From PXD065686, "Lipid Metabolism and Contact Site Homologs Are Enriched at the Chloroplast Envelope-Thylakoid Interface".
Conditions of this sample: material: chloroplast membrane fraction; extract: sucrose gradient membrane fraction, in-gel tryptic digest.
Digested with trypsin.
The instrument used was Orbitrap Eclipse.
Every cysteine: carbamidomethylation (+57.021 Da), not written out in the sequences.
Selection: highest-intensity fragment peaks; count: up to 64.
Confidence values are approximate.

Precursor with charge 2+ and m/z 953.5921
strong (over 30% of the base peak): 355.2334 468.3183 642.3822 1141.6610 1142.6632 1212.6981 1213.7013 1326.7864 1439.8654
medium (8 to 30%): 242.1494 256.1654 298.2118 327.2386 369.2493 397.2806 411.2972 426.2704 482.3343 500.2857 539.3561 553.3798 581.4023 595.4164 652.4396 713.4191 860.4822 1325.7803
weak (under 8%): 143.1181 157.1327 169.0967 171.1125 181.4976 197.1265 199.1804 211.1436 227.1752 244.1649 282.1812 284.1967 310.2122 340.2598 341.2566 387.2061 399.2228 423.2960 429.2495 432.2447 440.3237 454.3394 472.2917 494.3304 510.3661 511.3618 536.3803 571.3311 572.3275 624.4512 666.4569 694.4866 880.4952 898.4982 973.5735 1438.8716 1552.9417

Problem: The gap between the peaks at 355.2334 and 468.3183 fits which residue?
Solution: Observed 113.0849, residue mass 113.0841, matched to leucine or isoleucine (L/I).

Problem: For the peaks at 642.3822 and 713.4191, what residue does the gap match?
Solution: Subtraction gives 71.0369, which matches the residue mass of alanine (A) (71.0371).

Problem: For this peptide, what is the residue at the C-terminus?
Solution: Lysine (K).

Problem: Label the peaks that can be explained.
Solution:
y2 +PK	244.1649
y4 +TS	432.2447
y6 +PL	642.3822
y7 +A	713.4191
y8 +F	860.4822
y9 +I	973.5735
y11 +PA	1141.6610
y11^2	571.3311
y12 +A	1212.6981
y13 +I	1325.7803
y14 +L	1438.8716
b2 +VA	171.1125
b3 +A	242.1494
b4 +L	355.2334
b5 +I	468.3183
b6 +L	581.4023
b7 +I	694.4866
a2	143.1181
a4	327.2386
a5	440.3237
AAL internal	256.1654
IAP internal	282.1812
ALI internal	298.2118
LIL internal	340.2598
AALI internal	369.2493
PLTS internal	399.2228
ALIL internal	411.2972
PAIF internal	429.2495
PAIFA internal	500.2857

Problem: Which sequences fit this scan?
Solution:
  VAALILIAPAIFAPLTSPK	high, 99%

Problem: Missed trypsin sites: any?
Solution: Missed sites: 0.

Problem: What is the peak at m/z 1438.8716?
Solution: Ion: y14. m/z: 1438.8716. Corresponds to the last 14 residues (LIAPAIFAPLTSPK), charge 1+.

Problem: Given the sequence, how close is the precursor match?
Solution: Using the theoretical m/z of 953.5924, one obtains an error of -0.3 ppm.